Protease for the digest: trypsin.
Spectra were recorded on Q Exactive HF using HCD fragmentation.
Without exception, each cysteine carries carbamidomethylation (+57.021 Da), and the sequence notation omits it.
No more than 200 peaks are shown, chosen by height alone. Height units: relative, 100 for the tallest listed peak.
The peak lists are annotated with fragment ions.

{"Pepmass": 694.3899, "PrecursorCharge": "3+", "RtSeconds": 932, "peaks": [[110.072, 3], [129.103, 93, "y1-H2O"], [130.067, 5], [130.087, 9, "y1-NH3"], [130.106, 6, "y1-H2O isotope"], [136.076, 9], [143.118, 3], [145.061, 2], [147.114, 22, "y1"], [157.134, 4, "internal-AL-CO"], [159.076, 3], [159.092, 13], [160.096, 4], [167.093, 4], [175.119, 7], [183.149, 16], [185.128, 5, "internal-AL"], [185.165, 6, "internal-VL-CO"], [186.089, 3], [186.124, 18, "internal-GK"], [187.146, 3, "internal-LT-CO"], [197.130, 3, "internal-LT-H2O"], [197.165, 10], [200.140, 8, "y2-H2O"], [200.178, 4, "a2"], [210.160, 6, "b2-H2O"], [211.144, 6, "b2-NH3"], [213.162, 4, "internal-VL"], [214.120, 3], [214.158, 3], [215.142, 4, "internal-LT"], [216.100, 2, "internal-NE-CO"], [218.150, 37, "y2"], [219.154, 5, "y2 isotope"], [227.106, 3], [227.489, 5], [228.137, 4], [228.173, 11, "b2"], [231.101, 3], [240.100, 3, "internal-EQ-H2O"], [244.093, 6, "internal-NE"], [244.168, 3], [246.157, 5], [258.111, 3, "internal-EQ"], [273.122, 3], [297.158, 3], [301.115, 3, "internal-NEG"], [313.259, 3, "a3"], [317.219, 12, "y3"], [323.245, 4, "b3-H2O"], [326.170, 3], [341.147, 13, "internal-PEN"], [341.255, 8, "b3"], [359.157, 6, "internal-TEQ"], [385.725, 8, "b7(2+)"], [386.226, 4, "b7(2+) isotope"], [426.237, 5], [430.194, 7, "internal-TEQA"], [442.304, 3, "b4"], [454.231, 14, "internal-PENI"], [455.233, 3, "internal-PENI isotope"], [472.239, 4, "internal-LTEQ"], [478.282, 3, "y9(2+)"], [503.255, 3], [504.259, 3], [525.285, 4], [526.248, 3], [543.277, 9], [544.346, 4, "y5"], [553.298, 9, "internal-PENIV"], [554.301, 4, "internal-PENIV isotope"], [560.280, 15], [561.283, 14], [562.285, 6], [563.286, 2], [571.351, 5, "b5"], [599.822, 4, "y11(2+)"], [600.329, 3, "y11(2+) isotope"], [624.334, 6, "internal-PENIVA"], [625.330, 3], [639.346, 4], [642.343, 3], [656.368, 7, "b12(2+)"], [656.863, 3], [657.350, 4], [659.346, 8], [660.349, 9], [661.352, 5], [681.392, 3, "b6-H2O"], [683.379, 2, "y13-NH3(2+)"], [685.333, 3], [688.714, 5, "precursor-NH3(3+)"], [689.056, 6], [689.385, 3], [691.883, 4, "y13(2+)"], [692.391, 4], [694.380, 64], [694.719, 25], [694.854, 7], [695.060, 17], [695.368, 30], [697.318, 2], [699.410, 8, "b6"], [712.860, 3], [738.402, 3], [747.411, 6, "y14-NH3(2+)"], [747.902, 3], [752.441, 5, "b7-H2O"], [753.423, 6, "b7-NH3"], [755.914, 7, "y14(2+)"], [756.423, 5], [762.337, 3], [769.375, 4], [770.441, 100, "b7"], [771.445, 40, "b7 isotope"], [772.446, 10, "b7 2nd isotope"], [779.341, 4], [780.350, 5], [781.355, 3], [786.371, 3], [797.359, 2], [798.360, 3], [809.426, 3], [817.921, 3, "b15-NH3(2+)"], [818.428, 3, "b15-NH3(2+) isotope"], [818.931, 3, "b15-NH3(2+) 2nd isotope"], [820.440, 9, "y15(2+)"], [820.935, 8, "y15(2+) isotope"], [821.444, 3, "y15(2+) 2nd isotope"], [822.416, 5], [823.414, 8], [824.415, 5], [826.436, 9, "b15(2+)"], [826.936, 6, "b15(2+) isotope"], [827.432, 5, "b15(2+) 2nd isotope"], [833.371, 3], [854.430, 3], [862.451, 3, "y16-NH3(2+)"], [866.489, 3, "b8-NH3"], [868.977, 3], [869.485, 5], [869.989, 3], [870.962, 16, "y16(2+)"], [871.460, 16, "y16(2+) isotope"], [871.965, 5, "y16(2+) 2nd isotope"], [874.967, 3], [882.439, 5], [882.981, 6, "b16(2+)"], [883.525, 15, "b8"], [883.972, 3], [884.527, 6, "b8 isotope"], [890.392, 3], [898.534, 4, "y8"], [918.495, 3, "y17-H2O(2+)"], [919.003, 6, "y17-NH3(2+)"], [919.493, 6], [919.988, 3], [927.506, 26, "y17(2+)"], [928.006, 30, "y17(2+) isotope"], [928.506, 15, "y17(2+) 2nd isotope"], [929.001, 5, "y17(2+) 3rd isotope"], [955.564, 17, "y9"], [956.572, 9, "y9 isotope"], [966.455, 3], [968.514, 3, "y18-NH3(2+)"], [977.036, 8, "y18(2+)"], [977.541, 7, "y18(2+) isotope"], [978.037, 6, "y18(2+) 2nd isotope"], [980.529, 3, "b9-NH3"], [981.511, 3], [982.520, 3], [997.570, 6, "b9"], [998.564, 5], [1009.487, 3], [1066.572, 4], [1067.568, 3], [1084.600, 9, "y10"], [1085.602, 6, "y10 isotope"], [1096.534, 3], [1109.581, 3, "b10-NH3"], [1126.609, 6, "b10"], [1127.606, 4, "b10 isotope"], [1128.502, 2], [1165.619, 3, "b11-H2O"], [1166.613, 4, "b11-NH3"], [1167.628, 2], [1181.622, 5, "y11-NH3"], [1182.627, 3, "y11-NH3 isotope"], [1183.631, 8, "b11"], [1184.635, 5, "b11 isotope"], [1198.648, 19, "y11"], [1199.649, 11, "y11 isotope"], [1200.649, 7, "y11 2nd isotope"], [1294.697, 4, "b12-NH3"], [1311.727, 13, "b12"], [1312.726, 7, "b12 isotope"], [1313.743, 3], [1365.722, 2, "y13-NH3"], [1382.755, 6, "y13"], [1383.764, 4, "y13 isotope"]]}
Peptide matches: {"KVLTEQALNEGKPENIVAK": "almost certain"}
Modified residues: none
Molecular formula: C91H157N25O30
Monoisotopic mass: 2080.1528 Da
Precursor error: -2.4 ppm
Explained intensity: 66%
Backbone bonds with an ion: 17 of 18
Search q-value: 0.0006
Neutral mass: 2080.148 Da